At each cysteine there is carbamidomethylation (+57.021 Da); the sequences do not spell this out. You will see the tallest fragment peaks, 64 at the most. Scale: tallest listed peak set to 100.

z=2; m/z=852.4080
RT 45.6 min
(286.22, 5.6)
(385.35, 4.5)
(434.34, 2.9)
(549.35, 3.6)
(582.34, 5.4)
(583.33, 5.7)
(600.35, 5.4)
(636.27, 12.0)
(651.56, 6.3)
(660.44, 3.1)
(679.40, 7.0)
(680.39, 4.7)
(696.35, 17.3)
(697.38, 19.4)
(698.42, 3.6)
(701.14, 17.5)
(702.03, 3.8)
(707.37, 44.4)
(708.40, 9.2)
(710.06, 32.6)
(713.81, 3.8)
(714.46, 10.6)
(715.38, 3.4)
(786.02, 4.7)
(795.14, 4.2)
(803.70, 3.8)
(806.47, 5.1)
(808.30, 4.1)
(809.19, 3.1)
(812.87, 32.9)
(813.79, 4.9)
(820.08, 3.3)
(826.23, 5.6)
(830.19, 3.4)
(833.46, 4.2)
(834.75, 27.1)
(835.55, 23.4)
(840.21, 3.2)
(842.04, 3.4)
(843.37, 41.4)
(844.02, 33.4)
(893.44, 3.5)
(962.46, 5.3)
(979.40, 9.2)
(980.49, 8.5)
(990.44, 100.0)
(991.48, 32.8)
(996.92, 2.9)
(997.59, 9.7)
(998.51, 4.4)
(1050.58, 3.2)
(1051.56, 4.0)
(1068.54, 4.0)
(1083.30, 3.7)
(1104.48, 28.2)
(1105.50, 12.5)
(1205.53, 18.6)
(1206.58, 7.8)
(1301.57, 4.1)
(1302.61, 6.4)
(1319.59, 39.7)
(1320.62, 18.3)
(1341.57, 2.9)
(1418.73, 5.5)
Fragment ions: y(4) 434.34, y(5) +D 549.35, y(6) +S 636.27, y(7) +A 707.37, y(8) +V 806.47, y(9) +S 893.44, y(10) +P 990.44, y(11) +N 1104.48, y(12) +T 1205.53, y(13) +N 1319.59, y(13)++ 660.44, y(14) +V 1418.73, y(14)++ 710.06, b(3) +DGI 286.22, b(6) +VNT 600.35, b(7) +N 714.46, b(10) +PSV 997.59, b(11) +A 1068.54, b(14) +SDA 1341.57, y(13)-H2O 1301.57, y(13)-NH3 1302.61, b(6)-H2O 582.34, b(6)-NH3 583.33, b(7)-H2O 696.35, b(7)-NH3 697.38, b(10)-H2O 979.40, b(11)-H2O 1050.58, b(11)-NH3 1051.56, p-H2O++ 843.37, b(7)-NH3 isotope 698.42, y(7) isotope 708.40, b(7) isotope 715.38, y(10) isotope 991.48, b(10) isotope 998.51, y(11) isotope 1105.50, y(12) isotope 1206.58, y(13) isotope 1320.62
Likeliest peptide: DGIVNTNPSVASDASEK
Assignment confidence: 99%
Formula: C69H114N20O30
Theoretical neutral mass: 1702.8010 Da
Mass error: +0.3 ppm
Bond coverage: 12 of 16
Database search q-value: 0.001
Neutral mass: 1702.801 Da
Order not fixed by the main ion series: D1-I3, S15-K17

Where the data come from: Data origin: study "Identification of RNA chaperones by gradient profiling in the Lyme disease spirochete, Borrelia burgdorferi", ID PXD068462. The sample derives from Borreliella burgdorferi. Gradient profiling of Borrelia burgdorferi lysate on a glycerol gradient to find RNA-binding proteins that co-sediment with small RNAs and nascent mRNAs. Proteins in each gradient fraction of one lysate were identified by label-free LC-MS/MS; candidate proteins were then tested for RNA chaperone activity in vitro. Sample details: run type: fraction series; strain: B31-5A4; material: cell lysate; medium: BSK-II medium; extract: glycerol gradient 10-40% fraction; fraction: fraction 1. Protein digestion was performed with trypsin. Spectra were recorded on LTQ Orbitrap Velos using CID fragmentation. Fragment masses are of low resolution, good to about 0.5 m/z.